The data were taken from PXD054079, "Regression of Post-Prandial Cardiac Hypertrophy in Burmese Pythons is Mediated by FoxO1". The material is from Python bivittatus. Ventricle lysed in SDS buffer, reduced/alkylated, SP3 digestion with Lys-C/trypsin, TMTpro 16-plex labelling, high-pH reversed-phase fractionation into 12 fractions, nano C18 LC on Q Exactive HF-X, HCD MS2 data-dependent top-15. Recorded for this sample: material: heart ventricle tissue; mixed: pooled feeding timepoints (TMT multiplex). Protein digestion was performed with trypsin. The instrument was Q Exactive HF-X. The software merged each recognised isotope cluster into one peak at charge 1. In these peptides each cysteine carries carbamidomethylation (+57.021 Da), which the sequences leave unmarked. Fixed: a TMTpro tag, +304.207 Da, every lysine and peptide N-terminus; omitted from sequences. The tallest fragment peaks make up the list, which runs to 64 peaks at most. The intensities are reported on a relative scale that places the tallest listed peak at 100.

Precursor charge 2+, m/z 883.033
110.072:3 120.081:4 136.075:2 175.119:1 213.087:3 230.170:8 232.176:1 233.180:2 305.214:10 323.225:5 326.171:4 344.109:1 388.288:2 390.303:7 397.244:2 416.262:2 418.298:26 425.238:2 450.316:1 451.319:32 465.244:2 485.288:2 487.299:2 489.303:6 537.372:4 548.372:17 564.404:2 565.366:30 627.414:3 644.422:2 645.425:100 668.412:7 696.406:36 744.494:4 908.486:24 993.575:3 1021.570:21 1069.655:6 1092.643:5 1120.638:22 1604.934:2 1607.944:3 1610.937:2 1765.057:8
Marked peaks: [(451.32, "y1 +K"), (548.37, "y2 +P"), (645.43, "y3 +P"), (744.49, "y4 +V"), (1069.66, "y7 +PN[Deamidated]L"), (418.30, "b1 +L"), (565.37, "b2 +F"), (696.41, "b3 +M"), (908.49, "b5 +PN[Deamidated]"), (1021.57, "b6 +L"), (1120.64, "b7 +V"), (627.41, "y3-H2O"), (390.30, "a1"), (537.37, "a2"), (668.41, "a3"), (993.58, "a6"), (1092.64, "a7"), (1765.06, "parent"), (213.09, "int PN[Deamidated]"), (326.17, "int PN[Deamidated]L"), (425.24, "int PN[Deamidated]LV"), (120.08, "imm. F"), (305.21, "cleaved tag")]
ID: LFMPN[Deamidated]LVPPK [0.98]
Monoisotopic mass: 1764.0505 Da
Bonds covered: 8 of 9
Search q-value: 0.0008
From protein: Troponin T, cardiac muscle isoform X1 (TNNT2, A0A9F2N9I6)
Location: 55-64
Measured neutral mass: 1764.051 Da